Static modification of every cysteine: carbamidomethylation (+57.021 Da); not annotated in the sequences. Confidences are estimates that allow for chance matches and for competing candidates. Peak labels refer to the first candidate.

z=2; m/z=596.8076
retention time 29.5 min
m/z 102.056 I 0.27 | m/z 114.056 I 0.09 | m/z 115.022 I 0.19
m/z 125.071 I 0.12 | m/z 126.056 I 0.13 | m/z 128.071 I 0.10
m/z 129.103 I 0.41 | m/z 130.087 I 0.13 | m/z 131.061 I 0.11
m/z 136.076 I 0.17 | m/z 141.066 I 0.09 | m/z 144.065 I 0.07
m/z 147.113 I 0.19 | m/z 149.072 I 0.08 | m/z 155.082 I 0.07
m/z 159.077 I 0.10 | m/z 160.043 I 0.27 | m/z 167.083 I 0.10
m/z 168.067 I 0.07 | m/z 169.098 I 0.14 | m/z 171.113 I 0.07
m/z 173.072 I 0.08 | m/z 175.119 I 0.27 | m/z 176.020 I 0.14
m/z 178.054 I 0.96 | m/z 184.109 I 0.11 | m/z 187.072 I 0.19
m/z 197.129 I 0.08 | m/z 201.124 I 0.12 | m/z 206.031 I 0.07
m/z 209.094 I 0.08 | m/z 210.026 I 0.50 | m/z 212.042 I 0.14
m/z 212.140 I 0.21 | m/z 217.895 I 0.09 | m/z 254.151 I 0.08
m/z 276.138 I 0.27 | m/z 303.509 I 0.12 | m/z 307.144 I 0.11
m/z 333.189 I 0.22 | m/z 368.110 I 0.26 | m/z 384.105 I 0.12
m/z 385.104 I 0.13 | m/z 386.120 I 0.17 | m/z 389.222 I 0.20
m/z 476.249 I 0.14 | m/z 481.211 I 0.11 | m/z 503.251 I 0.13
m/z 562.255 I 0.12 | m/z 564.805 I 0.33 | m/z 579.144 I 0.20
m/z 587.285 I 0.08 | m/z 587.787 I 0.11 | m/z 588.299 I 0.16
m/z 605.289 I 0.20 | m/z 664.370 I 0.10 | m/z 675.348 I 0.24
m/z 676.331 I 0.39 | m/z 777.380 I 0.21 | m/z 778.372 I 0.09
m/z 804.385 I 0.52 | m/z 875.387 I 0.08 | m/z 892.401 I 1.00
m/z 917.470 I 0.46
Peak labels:
  175.119 y1
  333.189 y3
  562.255 y5
  675.348 y6
  804.385 y7
  917.470 y8
  276.138 b2
  389.222 b3
  212.140 b2-CH4SO
  564.805 parent-CH4SO++
  102.056 imm E
Assignment: M(ox)KIELNDGTR
How sure: firm
PTMs: oxidation on M1
Elemental formula: C48H85N15O18S
Calculated monoisotopic mass: 1191.5918 Da
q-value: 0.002
From protein: Glycoside hydrolase family 9 protein (KB449_19600, A0ABT6TK39)
Residues whose order the peaks leave open: M1-K2, N6-D7, G8-T9

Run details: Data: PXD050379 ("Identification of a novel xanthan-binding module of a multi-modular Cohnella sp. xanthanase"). Sample origin: Cohnella sp. Sample conditions: strain: 56 VKM B-36720; genome: JAZDQE000000000; material: culture supernatant (secretome); extract: in-gel tryptic digest. The peptides come from proteins digested with trypsin. Spectra were recorded on Q Exactive HF using HCD fragmentation.